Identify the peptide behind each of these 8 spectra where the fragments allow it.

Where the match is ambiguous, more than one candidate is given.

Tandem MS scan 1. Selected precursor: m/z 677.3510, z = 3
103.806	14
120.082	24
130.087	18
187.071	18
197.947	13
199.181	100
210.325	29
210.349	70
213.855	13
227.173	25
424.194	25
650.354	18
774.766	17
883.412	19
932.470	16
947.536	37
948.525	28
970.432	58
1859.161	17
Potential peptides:
1. LIGGTHAPSLISGEGFQSMK (prob. 0.90)
Calculated mass: 2029.0303 Da
Explained intensity: 57%
Matched peaks:
mz,ion
883.412,y8+
970.432,y9+ +S
227.173,b2+ +LI
650.354,b7+
947.536,b10+ +PSL
130.087,y1-NH3+
199.181,a2+
187.071,int(GE)
120.082,F immonium

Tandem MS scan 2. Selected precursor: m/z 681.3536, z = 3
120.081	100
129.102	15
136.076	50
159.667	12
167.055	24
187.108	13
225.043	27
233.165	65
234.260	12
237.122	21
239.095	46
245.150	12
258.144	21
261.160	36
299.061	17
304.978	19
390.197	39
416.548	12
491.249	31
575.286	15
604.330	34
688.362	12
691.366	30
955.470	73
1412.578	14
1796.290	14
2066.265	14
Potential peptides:
1. FLEGAGLSQAITYSLTNEK (prob. 0.90)
Calculated mass: 2041.0368 Da
Explained intensity: 70%
Matched peaks:
mz,ion
491.249,y4+
604.330,y5+ +L
691.366,y6+ +S
955.470,y8+ +TY
261.160,b2+ +FL
390.197,b3+ +E
575.286,b6+ +GAG
688.362,b7+ +L
129.102,y1-H2O+
258.144,y2-H2O+
237.122,y4-H2O++
233.165,a2+
120.081,F immonium
136.076,Y immonium

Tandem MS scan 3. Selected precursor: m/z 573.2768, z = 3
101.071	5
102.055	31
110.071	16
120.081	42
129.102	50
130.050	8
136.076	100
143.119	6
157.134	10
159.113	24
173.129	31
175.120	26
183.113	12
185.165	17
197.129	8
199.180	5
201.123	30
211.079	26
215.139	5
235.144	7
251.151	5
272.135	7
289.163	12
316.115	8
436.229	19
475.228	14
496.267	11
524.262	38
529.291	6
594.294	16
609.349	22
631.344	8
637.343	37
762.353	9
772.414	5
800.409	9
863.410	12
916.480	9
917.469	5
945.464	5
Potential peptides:
1. AQEAVDAGITC[+71.0371]LGENR (prob. 0.90)
Matched peaks:
mz,ion
175.120,y1+ +R
289.163,y2+ +N
475.228,y4+ +GE
762.353,y6+ +C[+71.0371]L
863.410,y7+ +T
272.135,y2-NH3+
101.071,Q immonium
102.055,E immonium

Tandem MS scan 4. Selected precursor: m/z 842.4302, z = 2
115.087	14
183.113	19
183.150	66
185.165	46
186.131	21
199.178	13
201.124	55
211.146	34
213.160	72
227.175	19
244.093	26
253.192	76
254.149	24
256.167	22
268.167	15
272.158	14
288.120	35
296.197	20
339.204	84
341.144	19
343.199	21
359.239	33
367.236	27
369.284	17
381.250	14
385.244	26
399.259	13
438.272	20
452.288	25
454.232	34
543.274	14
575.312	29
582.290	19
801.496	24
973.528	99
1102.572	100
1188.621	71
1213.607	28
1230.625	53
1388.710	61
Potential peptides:
1. AGDPLQEGDIITDAIR (prob. 0.99)
Calculated mass: 1682.8475 Da
Explained intensity: 40%
Matched peaks:
mz,ion
359.239,y3+ +AIR
575.312,y5+ +TD
973.528,y9+
1102.572,y10+ +E
1230.625,y11+ +Q
244.093,b3+ +AGD
341.144,b4+ +P
454.232,b5+ +L
582.290,b6+ +Q
543.274,y10-NH3++
1213.607,y11-NH3+
288.120,int(TDA)
339.204,int(PLQ)

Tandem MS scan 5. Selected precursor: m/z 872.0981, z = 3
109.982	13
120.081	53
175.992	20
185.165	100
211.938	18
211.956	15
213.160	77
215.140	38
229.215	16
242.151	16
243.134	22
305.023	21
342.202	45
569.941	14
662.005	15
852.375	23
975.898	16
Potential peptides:
1. VLEINPNHEVFQTLQDAFEQDK (prob. 0.60)
Matched peaks:
mz,ion
852.375,y7+
213.160,b2+ +VL
342.202,b3+ +E
185.165,a2+
215.140,int(TL)
242.151,int(LQ)
243.134,int(LE)
120.081,F immonium

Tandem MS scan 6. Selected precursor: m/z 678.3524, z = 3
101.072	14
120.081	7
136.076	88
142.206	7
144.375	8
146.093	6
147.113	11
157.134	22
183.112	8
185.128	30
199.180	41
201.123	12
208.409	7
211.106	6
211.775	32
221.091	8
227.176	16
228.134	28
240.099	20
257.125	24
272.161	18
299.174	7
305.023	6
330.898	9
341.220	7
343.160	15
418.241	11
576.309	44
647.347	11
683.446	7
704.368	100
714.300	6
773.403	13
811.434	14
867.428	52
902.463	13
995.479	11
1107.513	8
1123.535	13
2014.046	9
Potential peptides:
1. LINAAQEAVQQYGAGTGSVR (prob. 0.99)
Calculated mass: 2032.0338 Da
Explained intensity: 64%
Matched peaks:
mz,ion
418.241,y4+
576.309,y6+ +GT
647.347,y7+ +A
704.368,y8+ +G
867.428,y9+ +Y
995.479,y10+ +Q
1123.535,y11+ +Q
227.176,b2+ +LI
341.220,b3+ +N
811.434,b8+
199.180,a2+
221.091,int(YG)
228.134,int(IN)
257.125,int(QQ)
299.174,int(INA)
101.072,Q immonium
136.076,Y immonium

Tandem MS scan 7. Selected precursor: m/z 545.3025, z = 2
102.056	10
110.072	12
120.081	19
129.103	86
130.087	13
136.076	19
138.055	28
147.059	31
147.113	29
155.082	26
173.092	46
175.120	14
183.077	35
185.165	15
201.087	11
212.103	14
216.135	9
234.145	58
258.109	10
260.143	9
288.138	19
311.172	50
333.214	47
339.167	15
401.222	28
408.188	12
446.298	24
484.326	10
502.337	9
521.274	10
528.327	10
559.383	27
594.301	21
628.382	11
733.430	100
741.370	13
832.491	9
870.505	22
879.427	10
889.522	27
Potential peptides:
1. EAGVC[+71.0371]LIVSK (prob. 0.90)
Matched peaks:
mz,ion
147.113,y1+ +K
234.145,y2+ +S
333.214,y3+ +V
446.298,y4+ +I
559.383,y5+ +L
733.430,y6+ +C[+71.0371]
832.491,y7+ +V
889.522,y8+ +G
201.087,b2+ +EA
258.109,b3+ +G
129.103,y1-H2O+
130.087,y1-NH3+
216.135,y2-H2O+
183.077,b2-H2O+
339.167,b4-H2O+
102.056,a1+
173.092,a2+
260.143,int(C[+71.0371]L-CO)
288.138,int(C[+71.0371]L)
401.222,int(C[+71.0371]LI)

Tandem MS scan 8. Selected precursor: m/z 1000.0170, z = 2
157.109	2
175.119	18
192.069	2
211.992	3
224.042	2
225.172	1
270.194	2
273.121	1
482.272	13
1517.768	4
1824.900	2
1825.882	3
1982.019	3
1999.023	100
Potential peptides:
1. RLPDQESTELIWQIDR (prob. 0.60)
Matched peaks:
mz,ion
175.119,y1+ +R
1517.768,y12+
270.194,b2+ +RL
482.272,b4+ +PD
1824.900,b15+
157.109,y1-H2O+
273.121,y2-NH3+
1825.882,y15-NH3+
1999.023,parent+

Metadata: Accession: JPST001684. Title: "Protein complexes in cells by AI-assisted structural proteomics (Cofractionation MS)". Sample: Bacillus subtilis subsp. subtilis str. 168. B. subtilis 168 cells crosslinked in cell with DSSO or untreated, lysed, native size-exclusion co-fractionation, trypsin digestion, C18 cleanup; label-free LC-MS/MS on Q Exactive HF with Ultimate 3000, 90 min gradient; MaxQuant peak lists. Proteins were proteolysed with trypsin.